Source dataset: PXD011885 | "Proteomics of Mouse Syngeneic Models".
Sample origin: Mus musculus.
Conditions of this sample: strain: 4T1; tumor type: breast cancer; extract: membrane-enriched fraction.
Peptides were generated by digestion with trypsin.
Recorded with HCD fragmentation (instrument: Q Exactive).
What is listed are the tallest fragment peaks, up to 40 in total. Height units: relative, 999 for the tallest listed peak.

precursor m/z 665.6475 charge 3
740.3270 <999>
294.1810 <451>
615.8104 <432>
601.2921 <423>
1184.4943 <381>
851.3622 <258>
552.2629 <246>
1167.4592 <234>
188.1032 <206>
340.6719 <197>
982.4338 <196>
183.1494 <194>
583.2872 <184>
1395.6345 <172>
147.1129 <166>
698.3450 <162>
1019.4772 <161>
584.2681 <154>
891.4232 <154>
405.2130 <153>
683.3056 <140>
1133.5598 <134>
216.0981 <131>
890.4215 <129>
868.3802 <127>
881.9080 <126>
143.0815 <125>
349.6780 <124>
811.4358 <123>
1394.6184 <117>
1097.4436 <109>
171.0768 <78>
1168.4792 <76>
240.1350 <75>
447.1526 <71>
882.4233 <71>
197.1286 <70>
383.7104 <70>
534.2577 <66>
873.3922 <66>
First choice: NTQKEPISDNQGMEEFK
Est. probability: 0.99
Theoretical neutral mass: 1993.9051 Da | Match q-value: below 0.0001 | Protein match: Proliferation marker protein Ki-67 (Mki67, E9PVX6) | Location: 2585-2601 | Protein's organism: Mus musculus
Peak assignments:
y6 740.3270
y2 294.1810
b5 601.2921
y10 1184.4943
b15 2+ 851.3622
y4 552.2629
y10-NH3 1167.4592
a2 188.1032
b6-H2O 2+ 340.6719
y8 982.4338
b5-H2O 583.2872
y1 147.1129
b6 698.3450
b5-NH3 584.2681
y3-H2O 405.2130
y5 683.3056
b2 216.0981
y15 2+ 890.4215
y7 868.3802
y15-NH3 2+ 881.9080
b6 2+ 349.6780
b7 811.4358
y12 1394.6184
y9 1097.4436
int(GMEE) 447.1526
y4-H2O 534.2577